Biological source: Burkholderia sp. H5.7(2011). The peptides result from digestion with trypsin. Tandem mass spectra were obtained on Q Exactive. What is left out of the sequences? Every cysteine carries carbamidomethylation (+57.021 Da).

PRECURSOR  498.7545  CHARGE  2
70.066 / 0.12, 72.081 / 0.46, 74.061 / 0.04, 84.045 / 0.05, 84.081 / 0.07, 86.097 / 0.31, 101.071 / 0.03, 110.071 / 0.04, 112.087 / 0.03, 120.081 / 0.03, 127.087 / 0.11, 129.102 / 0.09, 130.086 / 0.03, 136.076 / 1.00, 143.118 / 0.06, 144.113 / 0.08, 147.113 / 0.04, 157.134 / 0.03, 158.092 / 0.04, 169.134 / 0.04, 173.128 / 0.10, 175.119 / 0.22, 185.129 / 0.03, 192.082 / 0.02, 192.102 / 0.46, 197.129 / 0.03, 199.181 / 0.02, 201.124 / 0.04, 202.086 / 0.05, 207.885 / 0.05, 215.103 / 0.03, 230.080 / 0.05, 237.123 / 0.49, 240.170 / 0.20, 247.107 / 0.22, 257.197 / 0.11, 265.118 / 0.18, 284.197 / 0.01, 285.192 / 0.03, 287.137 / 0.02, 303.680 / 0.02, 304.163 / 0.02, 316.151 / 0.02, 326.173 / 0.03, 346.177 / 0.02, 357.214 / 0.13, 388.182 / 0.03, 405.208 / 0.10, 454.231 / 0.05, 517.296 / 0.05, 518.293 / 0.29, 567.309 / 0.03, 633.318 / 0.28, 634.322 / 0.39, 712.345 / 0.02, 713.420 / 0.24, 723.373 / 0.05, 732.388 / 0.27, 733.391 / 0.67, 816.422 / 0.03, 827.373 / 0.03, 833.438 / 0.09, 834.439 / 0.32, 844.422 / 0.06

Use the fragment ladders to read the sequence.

The neutral mass calculated from the precursor m/z 498.7545 and charge 2+ is 995.494 Da.

y-ion series, C-terminus onward, starting at 19.018 (water plus a proton):
y1 175.119: +156.101 = R
y2 304.163: +129.044 = E
y3 405.208: +101.045 = T
y4 518.293: +113.085 = L/I
y5 633.318: +115.025 = D
y6 732.388: +99.070 = V
y7 833.438: +101.050 = T
Beyond the last y ion, up to the whole peptide (MH+): 163.06 = Y

Peptide match YTVDLTER; calc. mass 995.492 Da. The masses do not tell L from I, so that choice is not read from the ladders.

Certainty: firm
Fragment matches:
  72.08 immonium V
  74.06 immonium T
  84.05 immonium E-H2O
  86.10 immonium L/I
  112.09 immonium R-NH3
  136.08 immonium Y
  158.09 y1-NH3
  173.13 TV-CO internal
  175.12 y1
  201.12 TV internal
  215.10 VD internal
  237.12 a2
  247.11 b2-H2O
  265.12 b2
  287.14 y2-NH3
  304.16 y2
  316.15 TVD internal
  346.18 b3-H2O
  388.18 y3-NH3
  405.21 y3
  518.29 y4
  633.32 y5
  732.39 y6
  833.44 y7